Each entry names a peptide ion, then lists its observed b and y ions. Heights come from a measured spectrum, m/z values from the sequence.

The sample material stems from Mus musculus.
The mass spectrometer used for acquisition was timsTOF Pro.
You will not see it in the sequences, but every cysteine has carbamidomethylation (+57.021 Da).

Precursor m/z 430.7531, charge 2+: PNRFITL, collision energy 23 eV
368.204|11 "b3"
493.302|21 "y4"
515.273|47 "b4"
628.357|100 "b5"
649.403|28 "y5"
729.404|20 "b6"
763.446|41 "y6"

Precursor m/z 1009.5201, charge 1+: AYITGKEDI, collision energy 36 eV
449.239|70 "b4"
504.266|57 "y4"
506.261|77 "b5"
561.288|100 "y5"
634.356|77 "b6"
662.336|79 "y6"
763.398|86 "b7"
775.420|53 "y7"
878.425|48 "b8"
938.483|53 "y8"

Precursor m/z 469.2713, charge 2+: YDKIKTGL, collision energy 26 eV
407.193|33 "b3"
418.266|30 "y4"
520.277|22 "b4"
531.350|100 "y5"
648.372|18 "b5"
659.445|78 "y6"
749.419|29 "b6"
774.472|98 "y7"
806.441|24 "b7"

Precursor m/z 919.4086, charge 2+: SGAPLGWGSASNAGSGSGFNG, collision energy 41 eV
394.172|83 "y4"
483.256|94 "b6"
625.258|83 "y7"
669.336|42 "b7"
726.357|14 "b8"
753.316|100 "y9"
867.359|66 "y10"
884.426|91 "b10"
954.391|47 "y11"
971.458|80 "b11"

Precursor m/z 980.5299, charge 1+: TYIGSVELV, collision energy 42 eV
435.224|39 "b4"
522.256|33 "b5"
546.313|39 "y5"
603.335|47 "y6"
621.324|100 "b6"
716.419|44 "y7"
750.367|68 "b7"
863.451|69 "b8"
879.482|59 "y8"

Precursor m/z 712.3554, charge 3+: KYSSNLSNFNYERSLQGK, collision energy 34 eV
332.193|69 "y3"
379.198|100 "b3"
445.277|81 "y4"
532.309|55 "y5"
547.783|53 "y9(2+)"
580.273|47 "b5"
621.317|74 "y10(2+)"
678.339|72 "y11(2+)"
688.410|75 "y6"
693.357|28 "b6"
721.855|88 "y12(2+)"
780.389|39 "b7"
817.453|57 "y7"
835.418|50 "y14(2+)"
878.934|73 "y15(2+)"
894.432|15 "b8"
902.437|53 "b15(2+)"
922.450|91 "y16(2+)"
966.466|94 "b16(2+)"
980.516|11 "y8"
1003.982|70 "y17(2+)"
1094.559|26 "y9"

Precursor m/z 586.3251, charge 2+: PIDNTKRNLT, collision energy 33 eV
326.171|76 "b3"
440.214|100 "b4"
503.294|40 "y4"
541.262|54 "b5"
631.389|45 "y5"
732.436|71 "y6"
846.479|60 "y7"
939.501|25 "b8"
961.506|61 "y8"
1074.590|49 "y9"

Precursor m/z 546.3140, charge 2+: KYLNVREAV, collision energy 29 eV
405.250|54 "b3"
474.267|44 "y4"
573.336|6 "y5"
687.378|100 "y6"
800.462|91 "y7"
903.505|19 "b7"
963.526|79 "y8"

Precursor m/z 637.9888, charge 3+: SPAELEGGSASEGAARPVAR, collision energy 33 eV
385.172|38 "b4"
399.241|33 "y8(2+)"
442.277|39 "y4"
498.256|41 "b5"
507.278|36 "y10(2+)"
542.797|24 "y11(2+)"
586.313|38 "y12(2+)"
614.823|25 "y13(2+)"
627.298|24 "b6"
643.334|79 "y14(2+)"
707.855|71 "y15(2+)"
764.397|100 "y16(2+)"
797.474|28 "y8"
828.373|43 "b9"
828.919|59 "y17(2+)"
864.437|41 "y18(2+)"
869.424|32 "b19(2+)"